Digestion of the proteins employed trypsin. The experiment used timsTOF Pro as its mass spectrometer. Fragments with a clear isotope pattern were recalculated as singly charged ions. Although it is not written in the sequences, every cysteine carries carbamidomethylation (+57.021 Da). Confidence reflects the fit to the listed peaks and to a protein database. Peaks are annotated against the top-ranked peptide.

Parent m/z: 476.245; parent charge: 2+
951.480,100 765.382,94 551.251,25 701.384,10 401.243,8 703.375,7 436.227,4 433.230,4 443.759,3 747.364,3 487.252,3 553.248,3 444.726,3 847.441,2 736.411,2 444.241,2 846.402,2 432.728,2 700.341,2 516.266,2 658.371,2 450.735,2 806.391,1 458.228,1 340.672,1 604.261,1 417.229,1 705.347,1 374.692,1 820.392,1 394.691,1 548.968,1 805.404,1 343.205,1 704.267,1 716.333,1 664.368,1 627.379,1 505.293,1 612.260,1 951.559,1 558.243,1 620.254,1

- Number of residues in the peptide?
  8 residues long.

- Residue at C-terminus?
  Lysine, written K.

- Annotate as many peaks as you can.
  401.243 = b3; 432.728 = y7++; 436.227 = y4; 487.252 = y5-CH4SO; 516.266 = b4; 551.251 = y5; 701.384 = y6-CH4SO; 716.333 = b6-H2O; 747.364 = y6-H2O; 765.382 = y6; 951.480 = parent

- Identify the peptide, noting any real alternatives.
  * SVK[+86.0368]DAM[+15.9949]AK 90%

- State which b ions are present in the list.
  b3 and b4.

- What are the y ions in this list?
  y4, y5, y6 and y7.